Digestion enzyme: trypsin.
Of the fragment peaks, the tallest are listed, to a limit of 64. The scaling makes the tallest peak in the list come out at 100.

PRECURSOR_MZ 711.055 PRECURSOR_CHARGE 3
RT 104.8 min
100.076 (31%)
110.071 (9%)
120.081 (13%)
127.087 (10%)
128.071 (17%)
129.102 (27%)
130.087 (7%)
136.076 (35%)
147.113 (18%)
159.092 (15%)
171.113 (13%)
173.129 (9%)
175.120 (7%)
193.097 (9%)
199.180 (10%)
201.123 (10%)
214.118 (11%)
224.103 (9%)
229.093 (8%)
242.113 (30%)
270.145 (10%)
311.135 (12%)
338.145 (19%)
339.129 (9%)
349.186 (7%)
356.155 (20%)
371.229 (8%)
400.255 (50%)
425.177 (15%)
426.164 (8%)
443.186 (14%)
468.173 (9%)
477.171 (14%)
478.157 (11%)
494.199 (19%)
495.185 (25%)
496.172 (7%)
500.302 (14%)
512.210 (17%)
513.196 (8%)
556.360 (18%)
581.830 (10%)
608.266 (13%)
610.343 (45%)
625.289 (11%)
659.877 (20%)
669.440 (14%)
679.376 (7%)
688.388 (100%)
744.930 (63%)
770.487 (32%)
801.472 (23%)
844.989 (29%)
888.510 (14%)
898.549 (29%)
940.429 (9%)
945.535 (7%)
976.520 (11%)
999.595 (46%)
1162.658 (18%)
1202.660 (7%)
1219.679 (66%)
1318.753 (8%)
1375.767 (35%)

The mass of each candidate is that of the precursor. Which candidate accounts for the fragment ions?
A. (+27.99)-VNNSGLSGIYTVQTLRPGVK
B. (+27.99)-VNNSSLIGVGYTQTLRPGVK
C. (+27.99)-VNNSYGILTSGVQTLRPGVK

Answer: B
Count of matched b and y ions: 13 for A, 24 for B and 13 for C.

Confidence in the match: 85%
Peaks accounted for: 100.08 a1 | 128.07 b1 | 129.10 y1-H2O | 130.09 y1-NH3 | 136.08 Imm-Y | 147.11 y1 | 171.11 IG internal | 173.13 SL-CO internal | 201.12 SL internal | 214.12 a2 | 224.10 b2-H2O | 229.09 NN internal | 242.11 b2 | 338.15 b3-H2O | 339.13 b3-NH3 | 356.16 b3 | 371.23 SLIG internal | 400.26 y4 | 425.18 b4-H2O | 426.16 b4-NH3 | 443.19 b4 | 500.30 y9 2+ | 512.21 b5-H2O | 513.20 b5-NH3 | 556.36 y5 | 581.83 y10 2+ | 610.34 y11 2+ | 625.29 b6-H2O | 659.88 y12 2+ | 669.44 y6 | 679.38 y13-H2O 2+ | 688.39 y13 2+ | 744.93 y14 2+ | 770.49 y7 | 801.47 y15 2+ | 844.99 y16 2+ | 888.51 y17 2+ | 898.55 y8 | 999.60 y9 | 1162.66 y10 | 1202.66 y11-NH3 | 1219.68 y11 | 1318.75 y12 | 1375.77 y13